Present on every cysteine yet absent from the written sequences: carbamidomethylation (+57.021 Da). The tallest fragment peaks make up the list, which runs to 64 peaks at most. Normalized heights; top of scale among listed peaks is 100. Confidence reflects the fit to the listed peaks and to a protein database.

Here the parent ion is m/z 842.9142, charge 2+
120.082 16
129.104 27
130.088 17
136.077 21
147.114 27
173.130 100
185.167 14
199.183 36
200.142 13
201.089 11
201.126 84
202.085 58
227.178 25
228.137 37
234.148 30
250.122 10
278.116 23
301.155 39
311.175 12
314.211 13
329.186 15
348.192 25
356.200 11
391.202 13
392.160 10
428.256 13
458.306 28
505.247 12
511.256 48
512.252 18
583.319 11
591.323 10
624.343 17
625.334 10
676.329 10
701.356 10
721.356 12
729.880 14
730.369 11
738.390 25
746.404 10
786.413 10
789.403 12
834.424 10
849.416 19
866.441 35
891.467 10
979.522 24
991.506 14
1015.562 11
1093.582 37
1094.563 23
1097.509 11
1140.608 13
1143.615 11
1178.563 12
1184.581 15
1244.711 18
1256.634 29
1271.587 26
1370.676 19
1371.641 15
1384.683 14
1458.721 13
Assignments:
147.114 y1+
1097.509 y8+
1271.587 y10+
1384.683 y11+
202.085 b2+
301.155 b3+
129.104 y1-H2O+
130.088 y1-NH3+
314.211 y3-NH3+
136.077 Y immonium
Best candidate: SNVLSSWCQYEALK
Confidence: 0.65
Neutral mass: 1683.814 Da

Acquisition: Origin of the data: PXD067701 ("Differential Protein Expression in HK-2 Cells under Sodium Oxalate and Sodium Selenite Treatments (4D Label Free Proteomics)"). In terms of species, the sample is from Homo sapiens. Conditions of this sample: strain: HK-2; material: cells. Digest: trypsin. Run on Q Exactive, fragmented with HCD.